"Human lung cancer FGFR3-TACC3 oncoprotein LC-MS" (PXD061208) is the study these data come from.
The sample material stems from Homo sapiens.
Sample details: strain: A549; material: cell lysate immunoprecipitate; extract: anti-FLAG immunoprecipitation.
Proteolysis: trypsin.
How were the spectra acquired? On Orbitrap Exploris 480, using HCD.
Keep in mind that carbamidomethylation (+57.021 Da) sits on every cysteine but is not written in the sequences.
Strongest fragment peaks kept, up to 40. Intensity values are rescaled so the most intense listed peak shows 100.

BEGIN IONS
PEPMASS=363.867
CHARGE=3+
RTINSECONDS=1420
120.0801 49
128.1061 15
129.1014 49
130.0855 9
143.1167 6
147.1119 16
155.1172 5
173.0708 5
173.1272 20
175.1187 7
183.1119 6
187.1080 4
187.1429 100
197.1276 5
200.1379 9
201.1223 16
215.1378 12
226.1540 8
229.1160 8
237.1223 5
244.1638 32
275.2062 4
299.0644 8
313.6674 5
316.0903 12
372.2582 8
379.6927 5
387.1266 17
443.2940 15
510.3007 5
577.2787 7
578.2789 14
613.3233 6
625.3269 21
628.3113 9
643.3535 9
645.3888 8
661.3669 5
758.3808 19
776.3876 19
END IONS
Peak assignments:
y1-H2O	129.1014
y1-NH3	130.0855
y1	147.1119
a2	173.1272
b2-H2O	183.1119
b2	201.1223
y2-H2O	226.1540
y2	244.1638
y3	372.2582
y6-H2O++	379.6927
y4	443.2940
y5	661.3669
y6-H2O	758.3808
y6	776.3876
Best hit: VTLDW[Dioxidation]AKPK
Confidence: 90%
Modifications: dioxidation on W5 | Chemical formula: C50H80N12O15 | Matched intensity: 39% | Protein match: Nucleolin (NCL, P19338) | Residues: 640-648 | Protein's organism: Homo sapiens | Residues the ladder does not order: V1-T2